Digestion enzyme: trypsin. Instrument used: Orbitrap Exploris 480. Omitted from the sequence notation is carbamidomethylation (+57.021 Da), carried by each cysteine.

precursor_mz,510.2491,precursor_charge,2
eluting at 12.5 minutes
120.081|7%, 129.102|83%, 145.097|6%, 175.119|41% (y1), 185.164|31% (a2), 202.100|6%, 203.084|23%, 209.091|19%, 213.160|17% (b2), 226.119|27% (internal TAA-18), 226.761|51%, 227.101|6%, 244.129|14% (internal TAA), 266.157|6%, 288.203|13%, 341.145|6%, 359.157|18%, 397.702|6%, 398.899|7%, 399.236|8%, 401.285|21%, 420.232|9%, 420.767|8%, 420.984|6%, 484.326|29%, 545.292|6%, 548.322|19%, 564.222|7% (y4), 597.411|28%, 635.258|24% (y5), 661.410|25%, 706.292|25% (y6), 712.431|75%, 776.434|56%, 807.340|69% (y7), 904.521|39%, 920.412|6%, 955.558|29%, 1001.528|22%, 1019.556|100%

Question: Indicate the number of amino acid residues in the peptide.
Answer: It contains 9 residues.

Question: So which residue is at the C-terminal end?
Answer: R (arginine).

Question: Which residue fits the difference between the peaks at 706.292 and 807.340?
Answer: Gap: 101.048 | Match: threonine (T) | Residue mass: 101.048

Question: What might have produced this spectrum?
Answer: VLTAANCDR 99%